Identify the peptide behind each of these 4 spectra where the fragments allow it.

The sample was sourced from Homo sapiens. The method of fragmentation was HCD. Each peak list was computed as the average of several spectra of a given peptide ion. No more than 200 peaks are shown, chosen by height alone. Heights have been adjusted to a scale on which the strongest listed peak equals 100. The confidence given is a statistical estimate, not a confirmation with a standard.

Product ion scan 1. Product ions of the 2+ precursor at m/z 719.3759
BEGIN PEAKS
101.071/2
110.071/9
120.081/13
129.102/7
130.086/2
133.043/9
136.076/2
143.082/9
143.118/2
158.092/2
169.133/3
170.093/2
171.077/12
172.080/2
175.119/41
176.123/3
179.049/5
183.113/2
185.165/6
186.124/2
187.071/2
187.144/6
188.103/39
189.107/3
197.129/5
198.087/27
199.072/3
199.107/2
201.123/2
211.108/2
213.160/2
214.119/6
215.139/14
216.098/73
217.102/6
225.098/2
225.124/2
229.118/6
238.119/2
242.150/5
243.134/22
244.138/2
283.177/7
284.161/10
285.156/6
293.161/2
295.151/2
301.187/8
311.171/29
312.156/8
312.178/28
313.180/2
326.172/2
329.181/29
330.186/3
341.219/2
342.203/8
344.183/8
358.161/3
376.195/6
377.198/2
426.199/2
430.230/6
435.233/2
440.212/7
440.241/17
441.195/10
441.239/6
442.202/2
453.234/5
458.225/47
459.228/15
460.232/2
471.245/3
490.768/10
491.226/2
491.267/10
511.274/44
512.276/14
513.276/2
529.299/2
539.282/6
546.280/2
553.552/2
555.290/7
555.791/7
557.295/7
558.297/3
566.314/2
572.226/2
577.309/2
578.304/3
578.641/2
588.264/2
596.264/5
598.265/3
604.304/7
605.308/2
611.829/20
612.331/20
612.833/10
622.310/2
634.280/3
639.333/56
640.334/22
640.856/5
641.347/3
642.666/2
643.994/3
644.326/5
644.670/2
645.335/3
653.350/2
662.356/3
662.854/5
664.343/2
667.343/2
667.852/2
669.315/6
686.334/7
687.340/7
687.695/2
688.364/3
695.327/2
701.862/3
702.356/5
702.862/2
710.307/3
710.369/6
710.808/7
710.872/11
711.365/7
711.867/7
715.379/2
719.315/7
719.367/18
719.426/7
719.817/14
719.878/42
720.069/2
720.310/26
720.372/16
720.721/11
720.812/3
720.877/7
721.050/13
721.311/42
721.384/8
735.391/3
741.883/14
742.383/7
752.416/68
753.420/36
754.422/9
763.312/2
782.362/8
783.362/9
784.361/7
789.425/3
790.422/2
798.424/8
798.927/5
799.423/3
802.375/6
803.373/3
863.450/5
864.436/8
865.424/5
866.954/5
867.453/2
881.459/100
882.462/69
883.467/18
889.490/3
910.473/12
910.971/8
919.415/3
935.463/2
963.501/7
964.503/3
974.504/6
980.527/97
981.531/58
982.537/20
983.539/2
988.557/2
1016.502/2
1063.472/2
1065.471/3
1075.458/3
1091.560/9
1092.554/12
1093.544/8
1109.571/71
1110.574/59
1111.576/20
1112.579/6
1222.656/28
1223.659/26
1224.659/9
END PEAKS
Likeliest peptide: NTLEVELQAQHR
Match confidence: 0.99
Monoisotopic mass: 1436.7372 Da | Intensity explained: 71% | Residues the ladder does not order: Q10-H11
Annotation: 101.071 (immonium Q); 110.071 (immonium H); 158.092 (y1-NH3); 175.119 (y1); 176.123 (y1 iso1); 187.144 (int. TL-CO); 188.103 (a2); 189.107 (a2 iso1); 197.129 (int. TL-H2O); 198.087 (b2-H2O); 199.072 (b2-NH3); 201.123 (int. EV-CO); 211.108 (int. EV-H2O); 215.139 (int. TL); 216.098 (b2); 217.102 (b2 iso1); 225.124 (int. LE-H2O); 229.118 (int. EV); 242.150 (int. LQ); 243.134 (int. LE); 244.138 (int. LE iso1); 295.151 (y2-NH3); 301.187 (a3); 311.171 (b3-H2O); 312.156 (b3-NH3); 326.172 (int. TLE-H2O); 329.181 (b3); 330.186 (b3 iso1); 342.203 (int. LEV); 344.183 (int. TLE); 358.161 (int. EVE); 430.230 (a4); 440.212 (b4-H2O); 440.241 (y3); 441.195 (b4-NH3); 441.239 (y3 iso1); 442.202 (b4-NH3 iso1); 458.225 (b4); 459.228 (b4 iso1); 460.232 (b4 iso2); 471.245 (int. LEVE); 490.768 (y8++); 491.267 (y8++ iso1); 511.274 (y4); 512.276 (y4 iso1); 513.276 (y4 iso2); 529.299 (a5); 539.282 (b5-H2O); 546.280 (y9-H2O++); 555.290 (y9++); 555.791 (y9++ iso1); 557.295 (b5); 558.297 (b5 iso1); 611.829 (y10++); 612.331 (y10++ iso1); 612.833 (y10++ iso2); 622.310 (y5-NH3); 639.333 (y5); 640.334 (y5 iso1); 641.347 (y5 iso2); 653.350 (y11-H2O++); 662.356 (y11++); 669.315 (b6-NH3); 686.334 (b6); 710.369 (p-H2O++); 719.367 (p++); 735.391 (y6-NH3); 752.416 (y6); 753.420 (y6 iso1); 754.422 (y6 iso2); 863.450 (y7-H2O); 864.436 (y7-NH3); 865.424 (y7-NH3 iso1); 881.459 (y7); 882.462 (y7 iso1); 883.467 (y7 iso2); 963.501 (y8-NH3); 964.503 (y8-NH3 iso1); 980.527 (y8); 981.531 (y8 iso1); 982.537 (y8 iso2); 983.539 (y8 iso3); 1091.560 (y9-H2O); 1092.554 (y9-NH3); 1093.544 (y9-NH3 iso1); 1109.571 (y9); 1110.574 (y9 iso1); 1111.576 (y9 iso2); 1112.579 (y9 iso3); 1222.656 (y10); 1223.659 (y10 iso1); 1224.659 (y10 iso2)

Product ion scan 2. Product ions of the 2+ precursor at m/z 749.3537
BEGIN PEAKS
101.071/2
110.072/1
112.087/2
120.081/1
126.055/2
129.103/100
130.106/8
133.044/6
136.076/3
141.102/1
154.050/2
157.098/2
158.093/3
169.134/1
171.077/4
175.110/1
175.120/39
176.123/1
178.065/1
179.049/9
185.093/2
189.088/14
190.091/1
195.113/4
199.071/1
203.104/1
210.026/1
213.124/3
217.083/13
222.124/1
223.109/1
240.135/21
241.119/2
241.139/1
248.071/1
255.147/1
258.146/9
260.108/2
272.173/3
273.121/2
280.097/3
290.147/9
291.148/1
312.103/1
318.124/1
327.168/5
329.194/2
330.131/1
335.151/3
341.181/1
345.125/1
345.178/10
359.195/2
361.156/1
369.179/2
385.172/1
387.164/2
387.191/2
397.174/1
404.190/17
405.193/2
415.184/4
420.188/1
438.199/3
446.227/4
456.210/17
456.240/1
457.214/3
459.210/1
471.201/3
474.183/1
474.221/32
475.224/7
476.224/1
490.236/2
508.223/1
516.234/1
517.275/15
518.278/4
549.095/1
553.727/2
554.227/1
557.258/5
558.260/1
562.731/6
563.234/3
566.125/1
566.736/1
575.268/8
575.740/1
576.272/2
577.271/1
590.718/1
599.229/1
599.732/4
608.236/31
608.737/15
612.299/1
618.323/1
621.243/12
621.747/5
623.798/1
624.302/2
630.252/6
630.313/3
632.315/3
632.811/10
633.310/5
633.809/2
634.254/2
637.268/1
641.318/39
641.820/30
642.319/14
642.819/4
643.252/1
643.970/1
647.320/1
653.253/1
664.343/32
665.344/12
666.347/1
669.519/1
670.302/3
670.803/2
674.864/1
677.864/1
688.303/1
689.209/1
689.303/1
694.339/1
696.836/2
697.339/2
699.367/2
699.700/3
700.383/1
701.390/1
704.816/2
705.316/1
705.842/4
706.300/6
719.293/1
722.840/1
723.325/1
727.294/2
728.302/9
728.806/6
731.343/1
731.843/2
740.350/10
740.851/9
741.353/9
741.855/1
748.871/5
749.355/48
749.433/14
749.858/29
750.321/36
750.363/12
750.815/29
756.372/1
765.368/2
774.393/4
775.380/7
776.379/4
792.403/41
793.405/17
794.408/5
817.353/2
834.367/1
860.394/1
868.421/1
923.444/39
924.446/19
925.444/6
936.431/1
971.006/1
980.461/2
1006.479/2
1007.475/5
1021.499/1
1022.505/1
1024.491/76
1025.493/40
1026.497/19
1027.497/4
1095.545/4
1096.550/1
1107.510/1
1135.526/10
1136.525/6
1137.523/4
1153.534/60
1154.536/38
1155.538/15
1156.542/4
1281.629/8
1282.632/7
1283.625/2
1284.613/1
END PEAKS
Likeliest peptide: SEKETMQFLNDR
Match confidence: 0.99
Monoisotopic mass: 1496.6929 Da | Intensity explained: 68% | Residues the ladder does not order: none
Annotation: 101.071 (immonium Q); 112.087 (immonium R-NH3); 120.081 (immonium F); 158.093 (y1-NH3); 175.120 (y1); 176.123 (y1 iso1); 189.088 (a2); 190.091 (a2 iso1); 199.071 (b2-H2O); 217.083 (b2); 240.135 (int. EK-H2O); 241.139 (int. EK-H2O iso1); 258.146 (int. EK); 260.108 (int. MQ); 273.121 (y2-NH3); 290.147 (y2); 291.148 (y2 iso1); 327.168 (b3-H2O); 341.181 (int. KET-H2O); 345.178 (b3); 359.195 (int. KET); 361.156 (int. TMQ); 369.179 (int. EKE-H2O); 387.164 (y3-NH3); 387.191 (int. EKE); 404.190 (y3); 405.193 (y3 iso1); 446.227 (a4); 456.210 (b4-H2O); 457.214 (b4-H2O iso1); 474.221 (b4); 475.224 (b4 iso1); 476.224 (b4 iso2); 490.236 (int. KETM); 508.223 (int. TMQF); 517.275 (y4); 518.278 (y4 iso1); 557.258 (b5-H2O); 558.260 (b5-H2O iso1); 575.268 (b5); 576.272 (b5 iso1); 632.315 (y10-H2O++); 632.811 (y10-NH3++); 633.310 (y10-NH3++ iso1); 633.809 (y10-NH3++ iso2); 641.318 (y10++); 641.820 (y10++ iso1); 642.319 (y10++ iso2); 642.819 (y10++ iso3); 647.320 (y5-NH3); 664.343 (y5); 665.344 (y5 iso1); 666.347 (y5 iso2); 688.303 (b6-H2O); 689.303 (b6-H2O iso1); 696.836 (y11-H2O++); 697.339 (y11-H2O++ iso1); 705.842 (y11++); 740.350 (p-H2O++); 740.851 (p-H2O++ iso1); 741.353 (p-H2O++ iso2); 741.855 (p-H2O++ iso3); 749.355 (p++); 749.858 (p++ iso1); 750.363 (p++ iso2); 774.393 (y6-H2O); 775.380 (y6-NH3); 776.379 (y6-NH3 iso1); 792.403 (y6); 793.405 (y6 iso1); 794.408 (y6 iso2); 834.367 (b7); 923.444 (y7); 924.446 (y7 iso1); 925.444 (y7 iso2); 1006.479 (y8-H2O); 1024.491 (y8); 1025.493 (y8 iso1); 1026.497 (y8 iso2); 1027.497 (y8 iso3); 1135.526 (y9-H2O); 1136.525 (y9-H2O iso1); 1137.523 (y9-H2O iso2); 1153.534 (y9); 1154.536 (y9 iso1); 1155.538 (y9 iso2); 1156.542 (y9 iso3); 1281.629 (y10); 1282.632 (y10 iso1); 1283.625 (y10 iso2); 1284.613 (y10 iso3)

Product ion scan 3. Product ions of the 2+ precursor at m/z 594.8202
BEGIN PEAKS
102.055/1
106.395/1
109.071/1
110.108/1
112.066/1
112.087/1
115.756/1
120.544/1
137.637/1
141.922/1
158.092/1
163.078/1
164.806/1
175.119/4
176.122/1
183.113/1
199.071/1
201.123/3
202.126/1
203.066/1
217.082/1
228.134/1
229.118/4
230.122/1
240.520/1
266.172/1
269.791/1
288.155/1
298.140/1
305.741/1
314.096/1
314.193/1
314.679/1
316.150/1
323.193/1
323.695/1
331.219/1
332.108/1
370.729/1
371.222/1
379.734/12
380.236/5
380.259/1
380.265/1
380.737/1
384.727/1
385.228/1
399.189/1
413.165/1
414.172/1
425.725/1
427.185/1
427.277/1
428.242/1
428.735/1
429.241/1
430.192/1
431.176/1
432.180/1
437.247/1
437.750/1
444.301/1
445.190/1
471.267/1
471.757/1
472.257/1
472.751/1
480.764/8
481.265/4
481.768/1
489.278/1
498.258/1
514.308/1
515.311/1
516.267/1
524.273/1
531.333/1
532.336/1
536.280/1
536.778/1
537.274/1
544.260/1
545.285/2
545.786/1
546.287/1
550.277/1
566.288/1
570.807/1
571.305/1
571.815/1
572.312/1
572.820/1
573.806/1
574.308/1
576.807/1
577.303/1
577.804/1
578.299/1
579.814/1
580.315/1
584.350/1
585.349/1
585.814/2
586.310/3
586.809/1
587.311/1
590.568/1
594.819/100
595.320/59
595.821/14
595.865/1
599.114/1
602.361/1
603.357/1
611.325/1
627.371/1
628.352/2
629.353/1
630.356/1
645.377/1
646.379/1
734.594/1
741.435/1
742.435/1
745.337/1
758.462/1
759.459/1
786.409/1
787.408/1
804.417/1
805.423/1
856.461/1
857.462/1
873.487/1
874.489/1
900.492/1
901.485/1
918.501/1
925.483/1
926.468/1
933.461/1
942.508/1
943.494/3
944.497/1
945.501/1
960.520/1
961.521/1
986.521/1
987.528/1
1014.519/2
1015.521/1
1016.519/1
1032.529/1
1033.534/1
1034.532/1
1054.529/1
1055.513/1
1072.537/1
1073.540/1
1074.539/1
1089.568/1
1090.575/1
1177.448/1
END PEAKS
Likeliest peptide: VESDINSIRR
Match confidence: 0.50
Close rivals: VESDINSLRR [0.50]
Annotation (first sequence): 102.055 (immonium E); 112.087 (immonium R-NH3); 158.092 (y1-NH3); 175.119 (y1); 176.122 (y1 iso1); 199.071 (int. ES-H2O); 201.123 (a2); 202.126 (a2 iso1); 203.066 (int. SD); 217.082 (int. ES); 228.134 (int. IN); 229.118 (b2); 230.122 (b2 iso1); 288.155 (a3); 298.140 (b3-H2O); 314.096 (int. ESD-H2O); 314.193 (y2-NH3); 314.679 (y5-NH3++); 316.150 (b3); 323.193 (y5++); 323.695 (y5++ iso1); 331.219 (y2); 332.108 (int. ESD); 370.729 (y6-H2O++); 371.222 (y6-NH3++); 379.734 (y6++); 380.236 (y6++ iso1); 380.737 (y6++ iso2); 413.165 (b4-H2O); 414.172 (b4-H2O iso1); 427.277 (y3-NH3); 428.242 (y7-H2O++); 428.735 (y7-NH3++); 429.241 (y7-NH3++ iso1); 430.192 (int. SDIN); 431.176 (b4); 432.180 (b4 iso1); 437.247 (y7++); 437.750 (y7++ iso1); 444.301 (y3); 445.190 (int. ESDI); 471.267 (int. NSIR); 471.757 (y8-H2O++); 480.764 (y8++); 481.265 (y8++ iso1); 481.768 (y8++ iso2); 514.308 (y4-NH3); 515.311 (y4-NH3 iso1); 516.267 (a5); 531.333 (y4); 532.336 (y4 iso1); 536.280 (y9-H2O++); 536.778 (y9-H2O++ iso1); 537.274 (y9-H2O++ iso2); 544.260 (b5); 545.285 (y9++); 545.786 (y9++ iso1); 546.287 (y9++ iso2); 585.814 (p-H2O++); 586.310 (p-NH3++); 586.809 (p-NH3++ iso1); 587.311 (p-NH3++ iso2); 594.819 (p++); 595.320 (p++ iso1); 595.821 (p++ iso2); 627.371 (y5-H2O); 628.352 (y5-NH3); 629.353 (y5-NH3 iso1); 630.356 (y5-NH3 iso2); 645.377 (y5); 646.379 (y5 iso1); 741.435 (y6-NH3); 742.435 (y6-NH3 iso1); 745.337 (b7); 758.462 (y6); 759.459 (y6 iso1); 856.461 (y7-NH3); 857.462 (y7-NH3 iso1); 873.487 (y7); 874.489 (y7 iso1); 942.508 (y8-H2O); 943.494 (y8-NH3); 944.497 (y8-NH3 iso1); 945.501 (y8-NH3 iso2); 960.520 (y8); 961.521 (y8 iso1); 986.521 (a9); 987.528 (a9 iso1); 1014.519 (b9); 1015.521 (b9 iso1); 1016.519 (b9 iso2); 1072.537 (y9-NH3); 1073.540 (y9-NH3 iso1); 1074.539 (y9-NH3 iso2); 1089.568 (y9); 1090.575 (y9 iso1)

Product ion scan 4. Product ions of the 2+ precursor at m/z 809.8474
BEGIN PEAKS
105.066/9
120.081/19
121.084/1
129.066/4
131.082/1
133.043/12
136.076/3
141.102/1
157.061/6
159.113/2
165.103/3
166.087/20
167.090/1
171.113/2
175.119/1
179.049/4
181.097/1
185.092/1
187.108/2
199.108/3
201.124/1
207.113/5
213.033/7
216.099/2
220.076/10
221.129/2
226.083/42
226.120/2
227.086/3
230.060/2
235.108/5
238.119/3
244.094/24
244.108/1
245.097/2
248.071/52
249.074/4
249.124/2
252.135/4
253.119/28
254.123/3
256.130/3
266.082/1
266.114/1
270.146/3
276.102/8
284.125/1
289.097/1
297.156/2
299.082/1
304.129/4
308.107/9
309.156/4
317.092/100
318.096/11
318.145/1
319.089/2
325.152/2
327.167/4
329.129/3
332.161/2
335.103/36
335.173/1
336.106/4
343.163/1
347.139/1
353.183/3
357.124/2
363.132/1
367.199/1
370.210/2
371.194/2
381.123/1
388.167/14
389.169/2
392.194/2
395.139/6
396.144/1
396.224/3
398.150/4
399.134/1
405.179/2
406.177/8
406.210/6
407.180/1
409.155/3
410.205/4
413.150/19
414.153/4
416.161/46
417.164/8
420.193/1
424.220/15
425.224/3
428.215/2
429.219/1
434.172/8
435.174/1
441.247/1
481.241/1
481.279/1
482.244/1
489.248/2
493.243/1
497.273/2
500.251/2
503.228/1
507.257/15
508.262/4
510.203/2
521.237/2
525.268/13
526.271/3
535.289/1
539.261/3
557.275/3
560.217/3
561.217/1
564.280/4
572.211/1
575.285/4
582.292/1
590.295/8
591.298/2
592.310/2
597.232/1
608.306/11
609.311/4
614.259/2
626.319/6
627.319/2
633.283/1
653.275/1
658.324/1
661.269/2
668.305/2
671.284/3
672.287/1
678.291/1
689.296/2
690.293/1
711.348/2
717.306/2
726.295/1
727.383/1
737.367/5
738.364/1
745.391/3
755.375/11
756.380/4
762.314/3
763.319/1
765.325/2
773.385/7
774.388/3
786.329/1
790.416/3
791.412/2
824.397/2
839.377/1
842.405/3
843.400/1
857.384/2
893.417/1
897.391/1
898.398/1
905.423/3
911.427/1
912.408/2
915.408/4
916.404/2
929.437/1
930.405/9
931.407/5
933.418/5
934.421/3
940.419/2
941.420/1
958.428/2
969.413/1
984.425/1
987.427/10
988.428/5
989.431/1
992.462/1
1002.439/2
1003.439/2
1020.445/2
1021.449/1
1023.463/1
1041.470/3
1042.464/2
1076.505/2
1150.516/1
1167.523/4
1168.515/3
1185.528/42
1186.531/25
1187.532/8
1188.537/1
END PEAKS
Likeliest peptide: SC[+57.0215]SVPTGPATTFC[+57.0215]SF
Match confidence: 0.99
Monoisotopic mass: 1617.6803 Da | Intensity explained: 63% | Residues the ladder does not order: S1-C2, P5-T6, P8-A9
Annotation: 120.081 (immonium F); 121.084 (immonium F iso1); 133.043 (immonium C(cam)); 159.113 (int. SV-CO); 166.087 (y1); 167.090 (y1 iso1); 171.113 (int. PT-CO); 181.097 (int. PT-H2O); 187.108 (int. SV); 199.108 (int. PT); 220.076 (a2); 221.129 (int. TF-CO); 226.120 (int. GPA); 230.060 (b2-H2O); 235.108 (y2-H2O); 238.119 (int. PTG-H2O); 248.071 (b2); 249.074 (b2 iso1); 249.124 (int. TF); 252.135 (int. PAT-H2O); 253.119 (y2); 254.123 (y2 iso1); 256.130 (int. PTG); 270.146 (int. PAT); 308.107 (int. FC[+57.0215]); 317.092 (b3-H2O); 318.096 (b3-H2O iso1); 327.167 (int. TGPA); 329.129 (int. C[+57.0215]SV-H2O); 335.103 (b3); 336.106 (b3 iso1); 347.139 (int. C[+57.0215]SV); 353.183 (int. PTGP); 371.194 (int. PATT); 395.139 (y3-H2O); 396.144 (y3-H2O iso1); 406.177 (a4); 407.180 (a4 iso1); 409.155 (int. TFC[+57.0215]); 413.150 (y3); 414.153 (y3 iso1); 416.161 (b4-H2O); 417.164 (b4-H2O iso1); 424.220 (int. PTGPA); 425.224 (int. PTGPA iso1); 434.172 (b4); 435.174 (b4 iso1); 510.203 (int. TTFC[+57.0215]); 525.268 (int. PTGPAT); 526.271 (int. PTGPAT iso1); 560.217 (y4); 561.217 (y4 iso1); 614.259 (b6-H2O); 661.269 (y5); 671.284 (b7-H2O); 672.287 (b7-H2O iso1); 678.291 (int. PATTFC[+57.0215]); 689.296 (b7); 690.293 (b7 iso1); 762.314 (y6); 763.319 (y6 iso1); 839.377 (b9-H2O); 857.384 (b9); 930.405 (y8); 931.407 (y8 iso1); 940.419 (b10-H2O); 941.420 (b10-H2O iso1); 958.428 (b10); 969.413 (y9-H2O); 987.427 (y9); 988.428 (y9 iso1); 989.431 (y9 iso2); 1041.470 (b11-H2O); 1042.464 (b11-H2O iso1); 1167.523 (y11-H2O); 1168.515 (y11-H2O iso1); 1185.528 (y11); 1186.531 (y11 iso1); 1187.532 (y11 iso2); 1188.537 (y11 iso3)